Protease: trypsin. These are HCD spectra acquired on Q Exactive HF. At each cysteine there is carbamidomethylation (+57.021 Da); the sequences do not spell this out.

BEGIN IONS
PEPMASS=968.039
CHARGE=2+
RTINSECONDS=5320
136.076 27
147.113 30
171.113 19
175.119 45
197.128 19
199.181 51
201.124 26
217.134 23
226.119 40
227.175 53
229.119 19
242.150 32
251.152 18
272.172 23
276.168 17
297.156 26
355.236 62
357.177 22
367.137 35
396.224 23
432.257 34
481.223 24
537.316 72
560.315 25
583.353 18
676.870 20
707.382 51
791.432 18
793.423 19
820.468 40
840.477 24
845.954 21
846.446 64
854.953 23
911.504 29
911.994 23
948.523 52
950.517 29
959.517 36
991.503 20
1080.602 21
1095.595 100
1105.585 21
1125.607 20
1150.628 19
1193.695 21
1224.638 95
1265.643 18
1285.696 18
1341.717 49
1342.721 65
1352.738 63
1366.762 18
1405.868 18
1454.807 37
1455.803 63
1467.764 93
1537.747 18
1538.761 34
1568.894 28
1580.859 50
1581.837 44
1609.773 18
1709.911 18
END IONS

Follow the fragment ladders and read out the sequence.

Precursor record: m/z 968.039 | charge 2+ | neutral mass 1934.063 Da.

The y-ion series, read from the C-terminus, with a start of 19.018 (water plus a proton):
y1 175.119: +156.101 = R
y2 276.168: +101.049 = T
y ion 432.257: +156.089 = a mass that would fit R, or G + V
y ion 560.315: +128.058 = Q
y ion 707.382: +147.067 = F
y ion 820.468: +113.086 = L/I
y ion 948.523: +128.055 = Q
y ion 1095.595: +147.072 = F
y ion 1224.638: +129.043 = E
y ion 1352.738: +128.100 = K
y ion 1467.764: +115.026 = D
y ion 1580.859: +113.095 = L/I
Remaining mass between the last y ion and MH+: 354.21 = an unread stretch

Beginning at a proton (1.007), read the b ions from the N-terminus:
b2 227.175: +226.168 = maybe L/I + L/I
b3 355.236: +128.061 = Q
b5 583.353: +228.117 = a mass that would fit D + L/I, or E + V
b7 840.477: +257.124 = a mass that would fit A + W, or E + K

So far the sequence reads [226.168 Da]QLDKEFQLFQ[156.089 Da]TR, with masses in place of the unread parts. Leu and Ile weigh the same, so both are written L.

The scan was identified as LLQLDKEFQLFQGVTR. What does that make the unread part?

- LL: calculated 226.168, observed 226.168
- GV: calculated 156.090, observed 156.089
Calculated mass 1934.063 Da; observed 1934.063 Da.

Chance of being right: 0.99
Peak labels: {"y(1)": 175.119, "y(2)": 276.168, "y(4)": 432.257, "y(5)": 560.315, "y(6)": 707.382, "y(7)": 820.468, "y(8)": 948.523, "y(9)": 1095.595, "y(10)": 1224.638, "y(11)": 1352.738, "y(11)^2": 676.870, "y(12)": 1467.764, "y(13)": 1580.859, "y(14)^2": 854.953, "y(15)^2": 911.504, "b(2)": 227.175, "b(3)": 355.236, "b(5)": 583.353, "b(7)": 840.477, "y(14)-H2O^2": 845.954, "y(14)-NH3^2": 846.446, "a(2)": 199.181, "parent-NH3^2": 959.517, "VT internal": 201.124, "LD internal": 229.119, "LQ internal": 242.150, "QLD internal": 357.177}